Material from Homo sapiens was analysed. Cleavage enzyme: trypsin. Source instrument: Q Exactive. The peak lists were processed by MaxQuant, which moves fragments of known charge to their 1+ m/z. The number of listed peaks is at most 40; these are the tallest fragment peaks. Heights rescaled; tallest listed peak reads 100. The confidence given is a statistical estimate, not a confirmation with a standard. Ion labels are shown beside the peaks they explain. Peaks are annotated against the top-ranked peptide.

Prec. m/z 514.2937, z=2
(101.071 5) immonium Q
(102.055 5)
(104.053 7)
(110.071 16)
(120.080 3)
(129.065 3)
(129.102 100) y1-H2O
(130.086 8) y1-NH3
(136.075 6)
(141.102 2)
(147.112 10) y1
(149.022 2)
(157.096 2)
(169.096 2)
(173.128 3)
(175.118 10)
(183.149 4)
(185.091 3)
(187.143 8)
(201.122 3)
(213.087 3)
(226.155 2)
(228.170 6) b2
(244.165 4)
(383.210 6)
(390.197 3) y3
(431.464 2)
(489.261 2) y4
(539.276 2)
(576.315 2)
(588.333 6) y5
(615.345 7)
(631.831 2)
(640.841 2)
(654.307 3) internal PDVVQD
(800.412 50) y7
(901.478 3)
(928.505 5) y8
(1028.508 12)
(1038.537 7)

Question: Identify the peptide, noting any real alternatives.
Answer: VKPDVVQDK
Estimated probability: 0.99

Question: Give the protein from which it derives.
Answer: RRP15-like protein (RRP15, Q9Y3B9), residues 148 to 156.

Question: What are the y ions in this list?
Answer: y1, y3, y4, y5, y7 and y8.

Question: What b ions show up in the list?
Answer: b2.

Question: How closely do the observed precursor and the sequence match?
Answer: Calculated m/z: 514.2928; error: +1.8 ppm.